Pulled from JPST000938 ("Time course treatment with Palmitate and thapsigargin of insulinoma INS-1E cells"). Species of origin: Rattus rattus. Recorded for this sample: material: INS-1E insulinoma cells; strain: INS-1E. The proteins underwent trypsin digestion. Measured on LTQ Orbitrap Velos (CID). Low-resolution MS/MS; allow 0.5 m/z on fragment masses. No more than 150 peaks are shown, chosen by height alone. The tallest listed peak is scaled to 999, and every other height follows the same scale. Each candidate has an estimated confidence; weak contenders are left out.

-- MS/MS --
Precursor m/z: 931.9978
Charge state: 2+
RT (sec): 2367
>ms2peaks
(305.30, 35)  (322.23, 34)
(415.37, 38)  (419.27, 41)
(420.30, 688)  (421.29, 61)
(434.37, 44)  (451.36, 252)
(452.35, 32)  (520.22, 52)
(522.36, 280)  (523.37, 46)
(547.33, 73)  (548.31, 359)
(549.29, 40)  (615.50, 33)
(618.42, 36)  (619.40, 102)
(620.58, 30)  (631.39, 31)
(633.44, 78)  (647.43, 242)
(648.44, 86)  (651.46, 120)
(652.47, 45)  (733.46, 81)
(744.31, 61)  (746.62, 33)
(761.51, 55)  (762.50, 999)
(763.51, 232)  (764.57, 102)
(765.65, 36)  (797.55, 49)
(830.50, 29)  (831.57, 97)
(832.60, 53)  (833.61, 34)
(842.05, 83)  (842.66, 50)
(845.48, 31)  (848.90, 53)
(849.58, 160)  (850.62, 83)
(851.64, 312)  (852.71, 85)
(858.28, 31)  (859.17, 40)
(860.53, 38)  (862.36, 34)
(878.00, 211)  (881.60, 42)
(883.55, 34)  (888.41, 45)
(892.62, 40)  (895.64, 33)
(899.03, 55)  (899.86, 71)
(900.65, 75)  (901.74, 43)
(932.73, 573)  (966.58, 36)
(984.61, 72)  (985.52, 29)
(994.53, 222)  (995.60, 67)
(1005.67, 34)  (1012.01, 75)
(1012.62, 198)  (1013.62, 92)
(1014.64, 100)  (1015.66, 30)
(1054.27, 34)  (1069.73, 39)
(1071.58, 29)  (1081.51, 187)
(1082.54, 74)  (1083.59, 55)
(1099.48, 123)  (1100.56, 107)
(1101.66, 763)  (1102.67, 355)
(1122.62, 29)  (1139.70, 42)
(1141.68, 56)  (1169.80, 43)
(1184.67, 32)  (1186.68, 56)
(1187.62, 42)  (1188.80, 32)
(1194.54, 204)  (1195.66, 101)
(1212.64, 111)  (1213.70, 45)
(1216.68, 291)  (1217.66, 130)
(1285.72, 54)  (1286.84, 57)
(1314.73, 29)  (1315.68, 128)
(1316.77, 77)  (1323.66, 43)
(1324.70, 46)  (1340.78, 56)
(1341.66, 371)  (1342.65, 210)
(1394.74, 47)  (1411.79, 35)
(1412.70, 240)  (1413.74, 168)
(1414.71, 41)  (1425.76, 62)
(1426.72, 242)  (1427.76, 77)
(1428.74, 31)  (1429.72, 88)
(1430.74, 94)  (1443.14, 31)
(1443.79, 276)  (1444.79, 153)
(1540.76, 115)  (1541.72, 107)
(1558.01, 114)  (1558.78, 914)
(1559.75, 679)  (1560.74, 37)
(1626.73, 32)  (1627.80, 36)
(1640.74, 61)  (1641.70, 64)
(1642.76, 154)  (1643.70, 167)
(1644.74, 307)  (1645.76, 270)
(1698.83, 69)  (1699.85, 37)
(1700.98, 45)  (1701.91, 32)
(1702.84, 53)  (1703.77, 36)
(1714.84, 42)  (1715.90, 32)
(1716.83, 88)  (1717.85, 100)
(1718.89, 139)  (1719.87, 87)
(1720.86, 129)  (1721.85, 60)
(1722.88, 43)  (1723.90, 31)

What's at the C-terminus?
K, that is, lysine.

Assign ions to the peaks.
{"451.36": "y1", "522.36": "y2", "651.46": "y3", "764.57": "y4", "851.64": "y5", "1014.64": "y6", "1101.66": "y7", "1216.68": "y8", "1315.68": "y9", "1443.79": "y10", "420.30": "b1", "548.31": "b2", "647.43": "b3", "762.50": "b4", "849.58": "b5", "1012.62": "b6", "1099.48": "b7", "1212.64": "b8", "1341.66": "b9", "1412.70": "b10", "434.37": "y1-NH3", "633.44": "y3-H2O", "1425.76": "y10-H2O", "994.53": "b6-H2O", "1081.51": "b7-H2O", "1194.54": "b8-H2O", "1323.66": "b9-H2O", "1324.70": "b9-NH3", "1394.74": "b10-H2O", "619.40": "a3", "1071.58": "a7", "1184.67": "a8", "421.29": "b1 isotope", "452.35": "y1 isotope", "523.37": "y2 isotope", "549.29": "b2 isotope", "648.44": "b3 isotope", "652.47": "y3 isotope", "763.51": "b4 isotope", "765.65": "y4 isotope", "850.62": "b5 isotope", "852.71": "y5 isotope", "1013.62": "b6 isotope", "1015.66": "y6 isotope", "1100.56": "b7 isotope", "1102.67": "y7 isotope", "1213.70": "b8 isotope", "1217.66": "y8 isotope", "1316.77": "y9 isotope", "1342.65": "b9 isotope", "1413.74": "b10 isotope", "1444.79": "y10 isotope"}

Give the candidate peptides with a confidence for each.
[iTRAQ8plex]-DQVDSYSLEAK[iTRAQ8plex] (prob. 0.99)

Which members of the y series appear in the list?
y1, y2, y3, y4, y5, y6, y7, y8, y9 and y10.

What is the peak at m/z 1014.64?
At m/z 1014.64 the ion is y6, which denotes the last 6 residues (YSLEAK), charge 1+.

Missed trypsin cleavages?
No missed sites.

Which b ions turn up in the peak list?
b1, b2, b3, b4, b5, b6, b7, b8, b9 and b10.